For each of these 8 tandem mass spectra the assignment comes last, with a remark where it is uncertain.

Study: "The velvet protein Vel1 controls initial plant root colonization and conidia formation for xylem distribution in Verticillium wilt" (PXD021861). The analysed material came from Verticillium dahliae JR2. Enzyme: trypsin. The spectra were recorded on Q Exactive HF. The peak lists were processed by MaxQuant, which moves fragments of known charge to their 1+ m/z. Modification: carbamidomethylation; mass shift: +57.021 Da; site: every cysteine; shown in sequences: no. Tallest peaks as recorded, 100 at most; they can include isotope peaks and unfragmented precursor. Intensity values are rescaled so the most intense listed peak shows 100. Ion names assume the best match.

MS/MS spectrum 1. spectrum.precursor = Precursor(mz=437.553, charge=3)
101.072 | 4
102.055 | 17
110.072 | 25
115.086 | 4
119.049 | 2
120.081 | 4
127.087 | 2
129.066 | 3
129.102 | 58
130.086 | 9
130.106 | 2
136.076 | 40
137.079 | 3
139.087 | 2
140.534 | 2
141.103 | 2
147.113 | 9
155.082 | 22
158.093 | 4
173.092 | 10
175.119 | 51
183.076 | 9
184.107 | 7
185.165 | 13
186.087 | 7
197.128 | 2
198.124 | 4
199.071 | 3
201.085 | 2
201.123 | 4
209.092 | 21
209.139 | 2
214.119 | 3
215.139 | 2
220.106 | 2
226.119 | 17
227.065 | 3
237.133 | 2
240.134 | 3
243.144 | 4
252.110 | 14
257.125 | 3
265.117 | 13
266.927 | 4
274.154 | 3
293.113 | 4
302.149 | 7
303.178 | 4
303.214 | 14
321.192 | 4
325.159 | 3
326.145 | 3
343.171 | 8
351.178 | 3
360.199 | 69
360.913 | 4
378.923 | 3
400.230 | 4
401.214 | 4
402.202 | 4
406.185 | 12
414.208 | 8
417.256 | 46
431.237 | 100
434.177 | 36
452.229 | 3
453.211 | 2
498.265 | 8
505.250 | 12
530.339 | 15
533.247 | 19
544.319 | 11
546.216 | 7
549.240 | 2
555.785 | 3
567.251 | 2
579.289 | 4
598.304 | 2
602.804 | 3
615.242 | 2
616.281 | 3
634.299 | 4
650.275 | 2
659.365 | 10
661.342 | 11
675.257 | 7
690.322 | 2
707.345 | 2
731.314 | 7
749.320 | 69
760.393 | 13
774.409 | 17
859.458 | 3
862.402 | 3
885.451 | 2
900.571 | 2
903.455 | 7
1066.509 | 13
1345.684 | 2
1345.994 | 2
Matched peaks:
mz,ion
175.119,y1
303.178,y2
360.199,y3
431.237,y4
544.319,y5
760.393,y7
859.458,y8
555.785,y11^2+
201.085,b2
158.093,y1-NH3
343.171,y3-NH3
414.208,y4-NH3
183.076,b2-H2O
434.177,b5-H2O
533.247,b6-H2O
634.299,b7-H2O
749.320,b8-H2O
862.402,b9-H2O
102.055,a1
173.092,a2
129.066,AG internal
186.087,GQ internal
201.123,VT internal
209.139,HV-CO internal
237.133,HV internal
252.110,GGH internal
257.125,AGQ internal
351.178,GGHV internal
453.211,HVTD internal
101.072,Q immonium
110.072,H immonium
Best match: EAGGHVTDIAGQR
Match confidence: 99%
Modifications: none

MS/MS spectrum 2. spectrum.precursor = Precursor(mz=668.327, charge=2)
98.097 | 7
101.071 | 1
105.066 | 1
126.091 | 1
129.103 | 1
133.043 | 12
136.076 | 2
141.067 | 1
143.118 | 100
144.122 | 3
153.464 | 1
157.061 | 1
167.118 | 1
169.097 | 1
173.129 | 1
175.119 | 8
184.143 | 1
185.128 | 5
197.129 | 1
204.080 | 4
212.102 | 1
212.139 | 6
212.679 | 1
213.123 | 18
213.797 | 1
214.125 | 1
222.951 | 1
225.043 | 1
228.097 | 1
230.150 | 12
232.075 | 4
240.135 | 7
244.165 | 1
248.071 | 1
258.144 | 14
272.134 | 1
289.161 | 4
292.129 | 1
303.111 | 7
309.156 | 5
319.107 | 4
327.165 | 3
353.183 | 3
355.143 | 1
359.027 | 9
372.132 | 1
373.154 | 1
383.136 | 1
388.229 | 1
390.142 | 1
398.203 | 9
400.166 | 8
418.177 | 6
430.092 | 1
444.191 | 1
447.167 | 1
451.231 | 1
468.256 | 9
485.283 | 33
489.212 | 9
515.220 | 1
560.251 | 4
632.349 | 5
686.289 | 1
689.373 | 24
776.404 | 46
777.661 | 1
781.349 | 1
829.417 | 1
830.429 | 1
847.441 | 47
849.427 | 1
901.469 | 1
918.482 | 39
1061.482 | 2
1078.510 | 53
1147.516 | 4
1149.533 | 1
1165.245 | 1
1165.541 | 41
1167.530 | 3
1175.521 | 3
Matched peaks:
mz,ion
175.119,y1
1078.510,y9
1165.541,y10
258.144,b3
485.283,b5
1061.482,y9-NH3
1147.516,y10-H2O
240.135,b3-H2O
468.256,b5-NH3
143.118,a2
230.150,a3
319.107,M[Oxidation]NG internal
101.071,Q immonium
144.122,a2 13C
Best match: LGSRAQEM[Oxidation]NGTR
Match confidence: 75%

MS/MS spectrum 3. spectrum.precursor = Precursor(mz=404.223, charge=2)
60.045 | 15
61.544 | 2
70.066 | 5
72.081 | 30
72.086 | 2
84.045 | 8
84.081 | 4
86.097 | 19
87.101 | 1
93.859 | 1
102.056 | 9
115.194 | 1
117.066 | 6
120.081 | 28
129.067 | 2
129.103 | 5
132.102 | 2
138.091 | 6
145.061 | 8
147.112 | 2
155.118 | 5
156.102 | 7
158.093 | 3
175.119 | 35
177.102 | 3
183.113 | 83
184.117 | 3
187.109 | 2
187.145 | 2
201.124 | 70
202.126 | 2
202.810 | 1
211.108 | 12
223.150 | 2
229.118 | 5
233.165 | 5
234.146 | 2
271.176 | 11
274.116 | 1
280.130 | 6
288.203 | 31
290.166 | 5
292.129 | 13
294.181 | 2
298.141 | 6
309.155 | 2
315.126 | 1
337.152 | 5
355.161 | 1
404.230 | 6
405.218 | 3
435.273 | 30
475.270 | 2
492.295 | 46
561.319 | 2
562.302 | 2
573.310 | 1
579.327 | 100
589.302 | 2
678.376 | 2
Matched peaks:
mz,ion
175.119,y1
288.203,y2
435.273,y3
492.295,y4
579.327,y5
290.166,y5^2+
229.118,b2
158.093,y1-NH3
271.176,y2-NH3
475.270,y4-NH3
561.319,y5-H2O
562.302,y5-NH3
211.108,b2-H2O
298.141,b3-H2O
355.161,b4-H2O
102.056,a1
201.124,a2
117.066,SG-CO internal
145.061,SG internal
187.109,VS internal
292.129,SGF internal
60.045,S immonium
72.081,V immonium
84.045,E-H2O immonium
86.097,L/I immonium
120.081,F immonium
87.101,L/I immonium 13C
202.126,a2 13C
Best match: EVSGFLR
Match confidence: 98%
Modifications: none

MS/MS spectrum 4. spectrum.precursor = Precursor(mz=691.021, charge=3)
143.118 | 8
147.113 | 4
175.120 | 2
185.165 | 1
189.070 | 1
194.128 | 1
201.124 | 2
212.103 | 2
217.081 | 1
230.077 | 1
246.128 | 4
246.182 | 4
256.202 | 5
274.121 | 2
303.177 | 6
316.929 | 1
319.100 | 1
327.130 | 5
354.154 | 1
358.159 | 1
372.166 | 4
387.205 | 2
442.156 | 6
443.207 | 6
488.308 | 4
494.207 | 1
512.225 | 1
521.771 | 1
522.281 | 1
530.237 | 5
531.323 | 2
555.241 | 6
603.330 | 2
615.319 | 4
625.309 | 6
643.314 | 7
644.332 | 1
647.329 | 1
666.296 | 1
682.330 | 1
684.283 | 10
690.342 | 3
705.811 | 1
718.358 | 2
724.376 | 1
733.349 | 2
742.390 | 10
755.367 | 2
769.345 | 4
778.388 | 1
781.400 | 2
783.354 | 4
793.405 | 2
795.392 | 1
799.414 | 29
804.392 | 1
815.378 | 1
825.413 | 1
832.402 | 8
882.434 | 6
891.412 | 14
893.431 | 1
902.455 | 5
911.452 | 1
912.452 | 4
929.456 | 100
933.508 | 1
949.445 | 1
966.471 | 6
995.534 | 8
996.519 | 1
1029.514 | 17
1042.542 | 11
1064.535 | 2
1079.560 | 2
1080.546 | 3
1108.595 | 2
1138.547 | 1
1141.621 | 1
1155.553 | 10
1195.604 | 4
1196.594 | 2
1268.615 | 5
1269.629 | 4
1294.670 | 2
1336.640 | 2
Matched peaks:
mz,ion
147.113,y1
246.182,y2
488.308,y4
603.330,y5
718.358,y6
832.402,y7
929.456,y8
1042.542,y9
521.771,y9^2+
1141.621,y10
372.166,b3
443.207,b4
530.237,b5
643.314,b6
742.390,b7
799.414,b8
1029.514,b10
815.378,y7-NH3
911.452,y8-H2O
354.154,b3-H2O
512.225,b5-H2O
625.309,b6-H2O
724.376,b7-H2O
781.400,b8-H2O
912.452,b9-H2O
189.070,GM internal
201.124,SL internal
212.103,PN internal
230.077,ND internal
327.130,PND internal
358.159,DLE internal
387.205,VGMV internal
442.156,PNDD internal
555.241,PNDDL internal
684.283,PNDDLE internal
Best match: SFHASLVGMVLPNDDLEVK
Match confidence: 99%
Modifications: none

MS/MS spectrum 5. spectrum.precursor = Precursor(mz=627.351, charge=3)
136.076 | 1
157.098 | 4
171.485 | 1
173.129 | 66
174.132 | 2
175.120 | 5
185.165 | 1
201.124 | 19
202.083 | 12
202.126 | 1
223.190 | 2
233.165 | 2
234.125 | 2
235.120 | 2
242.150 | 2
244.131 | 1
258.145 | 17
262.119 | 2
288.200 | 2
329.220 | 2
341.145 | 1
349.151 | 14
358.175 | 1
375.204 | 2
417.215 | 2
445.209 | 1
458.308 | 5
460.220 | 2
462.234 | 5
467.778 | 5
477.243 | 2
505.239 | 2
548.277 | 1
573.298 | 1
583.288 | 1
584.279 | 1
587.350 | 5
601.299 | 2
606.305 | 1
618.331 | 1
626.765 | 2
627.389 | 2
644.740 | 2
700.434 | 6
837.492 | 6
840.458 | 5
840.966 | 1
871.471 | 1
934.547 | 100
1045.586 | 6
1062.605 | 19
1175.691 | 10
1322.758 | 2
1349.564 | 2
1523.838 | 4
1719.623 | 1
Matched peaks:
mz,ion
175.120,y1
288.200,y2
458.308,y4
587.350,y5
700.434,y6
837.492,y7
934.547,y8
467.778,y8^2+
1062.605,y9
1175.691,y10
1322.758,y11
1523.838,y13
840.458,y15^2+
201.124,b2
258.145,b3
1045.586,y9-NH3
173.129,a2
157.098,GV internal
202.083,SN internal
234.125,NF-CO internal
235.120,PH internal
242.150,LQ internal
244.131,GVS internal
262.119,NF internal
349.151,SNF internal
358.175,GVSN internal
375.204,NFL internal
462.234,SNFL internal
477.243,PHLE internal
174.132,a2 13C
202.126,b2 13C
840.966,y15^2+ 13C
Best match: SIGVSNFLQPHLEAVLR
Match confidence: 99%
Modifications: none
Taxon: Verticillium dahliae

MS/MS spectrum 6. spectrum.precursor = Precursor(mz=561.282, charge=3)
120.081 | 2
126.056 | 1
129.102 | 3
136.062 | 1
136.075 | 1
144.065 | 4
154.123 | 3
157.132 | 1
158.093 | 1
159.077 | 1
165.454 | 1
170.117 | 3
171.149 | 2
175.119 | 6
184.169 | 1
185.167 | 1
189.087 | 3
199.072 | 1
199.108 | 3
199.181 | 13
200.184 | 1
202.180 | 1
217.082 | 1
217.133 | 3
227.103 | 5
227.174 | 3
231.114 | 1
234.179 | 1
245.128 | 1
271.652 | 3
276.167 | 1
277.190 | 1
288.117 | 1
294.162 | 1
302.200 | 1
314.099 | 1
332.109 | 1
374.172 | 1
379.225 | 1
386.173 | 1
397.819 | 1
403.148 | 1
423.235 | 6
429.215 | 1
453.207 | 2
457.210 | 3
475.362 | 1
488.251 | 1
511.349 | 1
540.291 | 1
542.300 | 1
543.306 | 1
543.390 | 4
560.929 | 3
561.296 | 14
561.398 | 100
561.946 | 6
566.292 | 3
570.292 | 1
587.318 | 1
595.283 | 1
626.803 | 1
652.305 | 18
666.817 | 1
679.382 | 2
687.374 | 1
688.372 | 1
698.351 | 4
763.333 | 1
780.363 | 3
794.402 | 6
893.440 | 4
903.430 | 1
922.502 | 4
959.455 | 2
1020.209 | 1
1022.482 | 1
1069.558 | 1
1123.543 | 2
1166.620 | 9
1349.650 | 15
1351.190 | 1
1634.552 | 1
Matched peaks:
mz,ion
175.119,y1
453.207,y3
566.292,y4
679.382,y5
794.402,y6
922.502,y7
1069.558,y8
1166.620,y9
217.082,b2
332.109,b3
403.148,b4
158.093,y1-NH3
199.072,b2-H2O
314.099,b3-H2O
189.087,a2
288.117,TDA internal
488.251,PFKD internal
120.081,F immonium
136.075,Y immonium
Best match: DTDAIPFKDIIYDR
Match confidence: 90%
Modifications: none

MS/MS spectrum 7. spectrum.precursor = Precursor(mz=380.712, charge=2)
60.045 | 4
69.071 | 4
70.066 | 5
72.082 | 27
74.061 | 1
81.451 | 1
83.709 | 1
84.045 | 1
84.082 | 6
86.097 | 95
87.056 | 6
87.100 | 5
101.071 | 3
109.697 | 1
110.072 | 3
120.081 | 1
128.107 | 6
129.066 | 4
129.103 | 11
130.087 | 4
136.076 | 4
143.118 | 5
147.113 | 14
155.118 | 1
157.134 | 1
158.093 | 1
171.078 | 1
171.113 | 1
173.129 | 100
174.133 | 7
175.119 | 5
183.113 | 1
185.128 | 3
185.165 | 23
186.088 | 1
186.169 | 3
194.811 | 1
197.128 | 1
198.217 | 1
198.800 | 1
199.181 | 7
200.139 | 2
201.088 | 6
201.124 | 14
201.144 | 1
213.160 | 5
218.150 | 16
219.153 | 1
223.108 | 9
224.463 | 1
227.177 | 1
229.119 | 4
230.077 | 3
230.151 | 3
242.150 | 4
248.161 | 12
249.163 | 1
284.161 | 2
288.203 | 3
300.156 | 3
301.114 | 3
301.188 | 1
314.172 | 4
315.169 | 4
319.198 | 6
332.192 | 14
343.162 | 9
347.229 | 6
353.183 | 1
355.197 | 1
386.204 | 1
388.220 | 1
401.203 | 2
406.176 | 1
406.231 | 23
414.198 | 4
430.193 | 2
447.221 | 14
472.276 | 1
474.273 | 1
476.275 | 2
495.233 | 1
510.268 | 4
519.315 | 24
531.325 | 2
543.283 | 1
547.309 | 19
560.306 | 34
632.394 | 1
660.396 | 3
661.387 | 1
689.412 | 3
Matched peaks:
mz,ion
147.113,y1
218.150,y2
332.192,y3
447.221,y4
560.306,y5
201.124,b2
543.283,b5
129.103,y1-H2O
130.087,y1-NH3
200.139,y2-H2O
315.169,y3-NH3
430.193,y4-NH3
183.113,b2-H2O
60.045,a1
173.129,a2
158.093,NA-CO internal
186.088,NA internal
199.181,II-CO internal
227.177,II internal
229.119,ID internal
230.077,DN internal
301.114,DNA internal
343.162,IDN internal
414.198,IDNA internal
84.082,K-NH3 immonium
86.097,L/I immonium
87.056,N immonium
87.100,L/I immonium 13C
174.133,a2 13C
219.153,y2 13C
Best match: SIIDNAK
Match confidence: 98%
Modifications: none

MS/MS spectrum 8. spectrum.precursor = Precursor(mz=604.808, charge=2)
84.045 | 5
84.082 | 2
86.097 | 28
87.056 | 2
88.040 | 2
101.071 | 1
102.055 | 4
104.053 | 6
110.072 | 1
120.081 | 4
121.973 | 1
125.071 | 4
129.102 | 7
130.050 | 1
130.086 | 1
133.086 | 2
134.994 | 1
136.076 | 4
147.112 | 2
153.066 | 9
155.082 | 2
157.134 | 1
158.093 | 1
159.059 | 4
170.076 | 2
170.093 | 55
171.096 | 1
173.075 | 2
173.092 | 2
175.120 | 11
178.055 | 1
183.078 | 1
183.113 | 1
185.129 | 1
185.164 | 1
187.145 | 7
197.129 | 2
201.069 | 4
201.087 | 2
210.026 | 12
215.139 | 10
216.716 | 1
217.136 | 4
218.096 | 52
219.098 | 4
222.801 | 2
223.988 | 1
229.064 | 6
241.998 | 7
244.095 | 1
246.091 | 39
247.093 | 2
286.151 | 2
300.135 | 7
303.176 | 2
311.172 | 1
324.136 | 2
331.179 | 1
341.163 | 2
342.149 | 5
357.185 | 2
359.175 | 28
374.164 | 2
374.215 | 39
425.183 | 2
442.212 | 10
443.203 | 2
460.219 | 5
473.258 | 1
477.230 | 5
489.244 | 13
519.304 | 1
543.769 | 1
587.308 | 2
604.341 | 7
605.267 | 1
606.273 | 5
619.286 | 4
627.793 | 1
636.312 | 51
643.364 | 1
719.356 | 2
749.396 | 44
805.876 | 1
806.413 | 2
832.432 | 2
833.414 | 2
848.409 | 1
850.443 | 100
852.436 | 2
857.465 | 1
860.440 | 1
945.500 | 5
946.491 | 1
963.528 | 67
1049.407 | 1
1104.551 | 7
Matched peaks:
mz,ion
175.120,y1
303.176,y2
374.215,y3
489.244,y4
636.312,y5
749.396,y6
850.443,y7
963.528,y8
246.091,b2
359.175,b3
460.219,b4
158.093,y1-NH3
286.151,y2-NH3
357.185,y3-NH3
619.286,y5-NH3
832.432,y7-H2O
833.414,y7-NH3
473.258,y8-H2O^2+
229.064,b2-NH3
341.163,b3-H2O
342.149,b3-NH3
442.212,b4-H2O
87.056,a1
218.096,a2
331.179,a3
187.145,LT-CO internal
197.129,LT-H2O internal
215.139,LT internal
84.045,Q-NH3 immonium
86.097,L/I immonium
88.040,D immonium
101.071,Q immonium
104.053,M immonium
120.081,F immonium
219.098,a2 13C
247.093,b2 13C
Best match: NMLTIFDAQR
Match confidence: 99%
Modifications: none
Taxon: Verticillium dahliae